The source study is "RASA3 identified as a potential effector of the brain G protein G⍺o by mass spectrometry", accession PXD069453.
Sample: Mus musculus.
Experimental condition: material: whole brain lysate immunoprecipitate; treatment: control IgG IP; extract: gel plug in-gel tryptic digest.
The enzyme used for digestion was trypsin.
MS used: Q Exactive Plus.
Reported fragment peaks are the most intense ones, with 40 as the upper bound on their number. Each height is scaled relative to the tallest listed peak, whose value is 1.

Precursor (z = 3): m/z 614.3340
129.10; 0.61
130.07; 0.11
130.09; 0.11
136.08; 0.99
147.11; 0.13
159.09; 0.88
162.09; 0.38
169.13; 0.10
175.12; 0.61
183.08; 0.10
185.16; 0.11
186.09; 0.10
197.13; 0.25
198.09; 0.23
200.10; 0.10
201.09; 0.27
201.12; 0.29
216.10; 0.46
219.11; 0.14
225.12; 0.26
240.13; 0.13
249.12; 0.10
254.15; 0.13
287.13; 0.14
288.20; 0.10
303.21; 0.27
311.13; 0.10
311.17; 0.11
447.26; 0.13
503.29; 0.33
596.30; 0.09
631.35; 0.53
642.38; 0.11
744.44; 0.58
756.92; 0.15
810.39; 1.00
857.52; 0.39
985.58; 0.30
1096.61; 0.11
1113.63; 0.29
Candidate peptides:
- [Acetyl]-ASQTQGIQQLLQAEKR (confidence 0.99)
Calculated monoisotopic mass: 1839.9803 Da
Bond coverage: 11 of 15
Taxon: Mus musculus
Fragment annotation: 175.12 y1; 183.08 b2-H2O; 201.09 b2; 287.13 TQG internal; 303.21 y2; 311.13 b3-H2O; 503.29 y4; 631.35 y5; 642.38 y11++; 744.44 y6; 756.92 y13++; 857.52 y7; 985.58 y8; 1096.61 y9-NH3; 1113.63 y9